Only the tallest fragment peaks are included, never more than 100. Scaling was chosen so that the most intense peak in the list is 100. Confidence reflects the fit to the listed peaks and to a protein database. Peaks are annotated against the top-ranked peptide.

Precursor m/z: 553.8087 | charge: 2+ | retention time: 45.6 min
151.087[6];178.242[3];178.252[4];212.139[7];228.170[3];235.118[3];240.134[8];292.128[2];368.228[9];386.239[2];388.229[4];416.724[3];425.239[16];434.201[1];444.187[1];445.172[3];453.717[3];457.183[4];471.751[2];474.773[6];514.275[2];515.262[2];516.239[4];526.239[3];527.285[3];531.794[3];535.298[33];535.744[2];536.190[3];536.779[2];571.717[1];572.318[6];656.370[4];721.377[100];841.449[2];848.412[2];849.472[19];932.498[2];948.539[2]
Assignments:
ion	m/z
y3	388.229
y4	535.298
y5	721.377
y6	849.472
y6++	425.239
y7	948.539
y7++	474.773
b4	386.239
b5	572.318
b8	932.498
y6-NH3++	416.724
b3-H2O	240.134
b4-H2O	368.228
internal VK	228.170
Sequence: GTVKWFNVR (prob. 99%)
PTMs: none
Monoisotopic mass: 1105.6033 Da
Precursor mass error: -0.4 ppm
Matched intensity: 74%
Bond coverage: 6 of 8
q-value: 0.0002
Observed mass: 1105.603 Da
Residues the ladder does not order: G1-T2, N7-V8

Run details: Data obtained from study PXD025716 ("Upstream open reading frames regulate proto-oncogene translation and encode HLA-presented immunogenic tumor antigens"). Sample: Homo sapiens. Recorded for this sample: material: CD34-enriched hematopoietic progenitor cells from mobilized blood; clinical group: benign (no hematological malignancy); extract: HLA class I peptides (W6/32 immunoaffinity); method: nano-LC-MS/MS, Orbitrap Fusion Lumos, CID, positive. Proteolytic digestion was not part of the sample preparation. Method used for fragmentation: CID.